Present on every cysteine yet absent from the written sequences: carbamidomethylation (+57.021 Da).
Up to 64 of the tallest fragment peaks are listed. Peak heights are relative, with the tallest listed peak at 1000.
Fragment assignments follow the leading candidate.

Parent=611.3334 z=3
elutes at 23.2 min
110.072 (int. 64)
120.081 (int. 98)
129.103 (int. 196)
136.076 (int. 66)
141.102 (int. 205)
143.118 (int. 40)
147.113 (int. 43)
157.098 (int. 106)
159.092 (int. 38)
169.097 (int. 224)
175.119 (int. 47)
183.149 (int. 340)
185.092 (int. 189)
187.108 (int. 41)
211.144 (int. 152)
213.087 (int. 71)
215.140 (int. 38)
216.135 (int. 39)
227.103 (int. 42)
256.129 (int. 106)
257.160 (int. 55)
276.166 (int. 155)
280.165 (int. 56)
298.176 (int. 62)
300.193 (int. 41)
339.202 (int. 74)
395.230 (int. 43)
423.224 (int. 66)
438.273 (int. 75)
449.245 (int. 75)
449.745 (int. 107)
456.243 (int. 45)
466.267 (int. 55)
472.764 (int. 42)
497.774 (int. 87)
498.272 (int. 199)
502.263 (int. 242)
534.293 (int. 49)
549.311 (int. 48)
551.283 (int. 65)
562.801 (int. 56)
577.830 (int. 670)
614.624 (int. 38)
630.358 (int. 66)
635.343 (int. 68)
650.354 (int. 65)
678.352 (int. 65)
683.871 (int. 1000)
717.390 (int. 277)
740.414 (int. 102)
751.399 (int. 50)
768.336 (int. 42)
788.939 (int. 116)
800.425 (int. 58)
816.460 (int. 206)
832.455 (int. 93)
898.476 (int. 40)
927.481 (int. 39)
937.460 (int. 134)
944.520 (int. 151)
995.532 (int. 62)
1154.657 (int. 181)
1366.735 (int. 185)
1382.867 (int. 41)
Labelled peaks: 141.102 [a2], 157.098 [int. PS-CO], 169.097 [b2], 175.119 [y1], 183.149 [int. PI-CO], 185.092 [int. PS], 187.108 [int. VS], 211.144 [int. PI], 213.087 [int. PD], 216.135 [int. SK], 227.103 [int. PE], 256.129 [b3], 276.166 [y2], 280.165 [int. SPI-H2O], 298.176 [int. SPI], 339.202 [int. PLQ], 395.230 [int. PSPI], 423.224 [int. PIPD], 438.273 [a5], 456.243 [int. KPET], 466.267 [b5], 472.764 [y8²⁺], 502.263 [y4], 551.283 [int. PDPLQ], 577.830 [y10²⁺], 630.358 [y5], 635.343 [y11²⁺], 650.354 [a7], 678.352 [b7], 683.871 [y12²⁺], 717.390 [y6], 740.414 [y13²⁺], 788.939 [y14²⁺], 816.460 [y7], 832.455 [y15²⁺], 944.520 [y8], 1154.657 [y10], 1366.735 [y12]
Peptide candidates:
* APSPIPDPLQVSKPETR, probability 99%
Mods: none
Bonds covered: 13 of 16
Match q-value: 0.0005
Protein match: Heat shock protein 42 (HSP42, Q12329)
Cleavage: one end was not made by the enzyme
Order not shown by the fragments: A1-P2, P8-L9, P14-E15

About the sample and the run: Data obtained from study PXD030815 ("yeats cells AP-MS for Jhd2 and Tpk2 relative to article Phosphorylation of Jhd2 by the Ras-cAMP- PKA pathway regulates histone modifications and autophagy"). Sample: Saccharomyces cerevisiae. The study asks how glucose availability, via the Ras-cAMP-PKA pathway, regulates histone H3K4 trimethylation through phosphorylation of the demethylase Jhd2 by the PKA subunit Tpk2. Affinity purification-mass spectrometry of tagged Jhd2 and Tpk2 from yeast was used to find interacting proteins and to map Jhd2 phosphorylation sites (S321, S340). Experimental condition: material: affinity-purified protein complexes from cell lysate; medium: YPD rich medium; time: grown to OD600 1.0; extract: anti-FLAG or IgG bead affinity purification, on-bead trypsin digest. The protease here was trypsin. Acquisition details: instrument Q Exactive HF, fragmentation HCD.